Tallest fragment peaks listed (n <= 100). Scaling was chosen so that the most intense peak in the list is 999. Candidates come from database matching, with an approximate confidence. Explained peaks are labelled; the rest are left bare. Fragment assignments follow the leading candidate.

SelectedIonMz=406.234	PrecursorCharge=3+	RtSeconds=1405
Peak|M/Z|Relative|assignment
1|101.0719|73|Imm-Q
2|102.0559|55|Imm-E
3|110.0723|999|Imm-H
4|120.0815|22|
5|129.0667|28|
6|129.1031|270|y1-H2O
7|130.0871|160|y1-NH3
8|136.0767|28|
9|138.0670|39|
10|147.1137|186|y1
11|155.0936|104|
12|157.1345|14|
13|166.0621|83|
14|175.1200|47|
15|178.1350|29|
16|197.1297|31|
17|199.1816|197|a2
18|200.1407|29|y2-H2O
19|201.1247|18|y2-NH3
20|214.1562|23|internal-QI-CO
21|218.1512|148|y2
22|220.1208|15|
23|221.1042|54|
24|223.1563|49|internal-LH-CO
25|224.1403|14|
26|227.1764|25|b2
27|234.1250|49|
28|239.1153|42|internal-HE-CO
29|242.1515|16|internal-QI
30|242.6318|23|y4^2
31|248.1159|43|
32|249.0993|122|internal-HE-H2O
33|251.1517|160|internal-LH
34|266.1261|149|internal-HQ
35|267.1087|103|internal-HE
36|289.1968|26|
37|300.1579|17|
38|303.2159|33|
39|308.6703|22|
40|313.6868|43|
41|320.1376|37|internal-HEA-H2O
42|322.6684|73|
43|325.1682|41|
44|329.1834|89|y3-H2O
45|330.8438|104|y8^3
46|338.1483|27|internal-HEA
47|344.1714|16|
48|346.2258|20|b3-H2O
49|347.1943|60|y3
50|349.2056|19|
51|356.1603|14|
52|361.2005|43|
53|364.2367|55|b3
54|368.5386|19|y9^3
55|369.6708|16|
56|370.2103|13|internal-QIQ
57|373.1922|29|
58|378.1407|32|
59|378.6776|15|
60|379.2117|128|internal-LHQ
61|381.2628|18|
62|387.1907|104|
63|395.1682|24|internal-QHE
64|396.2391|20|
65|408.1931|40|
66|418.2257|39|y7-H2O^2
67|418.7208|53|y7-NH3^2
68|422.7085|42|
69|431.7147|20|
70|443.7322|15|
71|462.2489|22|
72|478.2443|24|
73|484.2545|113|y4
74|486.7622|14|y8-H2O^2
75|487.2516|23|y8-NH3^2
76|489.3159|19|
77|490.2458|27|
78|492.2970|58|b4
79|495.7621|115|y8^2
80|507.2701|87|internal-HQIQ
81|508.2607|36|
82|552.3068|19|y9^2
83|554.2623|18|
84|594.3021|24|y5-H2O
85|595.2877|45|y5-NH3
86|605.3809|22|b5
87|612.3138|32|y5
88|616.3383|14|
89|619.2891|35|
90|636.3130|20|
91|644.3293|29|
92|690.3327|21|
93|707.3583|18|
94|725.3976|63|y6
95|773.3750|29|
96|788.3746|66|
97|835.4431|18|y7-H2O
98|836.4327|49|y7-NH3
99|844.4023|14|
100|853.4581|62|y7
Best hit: LLHQIQHEAK
Posterior probability: 0.99
Modifications: none
Backbone bonds with an ion: 9 of 9
Protein: Dihydrolipoyl dehydrogenase (LPD1, Q59RQ6)
Location: 81-90
Organism: Candida albicans
Measured neutral mass: 1215.680 Da
Cleavage: one end was not made by the enzyme
Residues the ladder does not order: none

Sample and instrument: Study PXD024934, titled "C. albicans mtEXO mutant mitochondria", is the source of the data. Sample species: Candida albicans. For digestion, trypsin was used. The measurements used LTQ Orbitrap Elite as the mass spectrometer and HCD for fragmentation.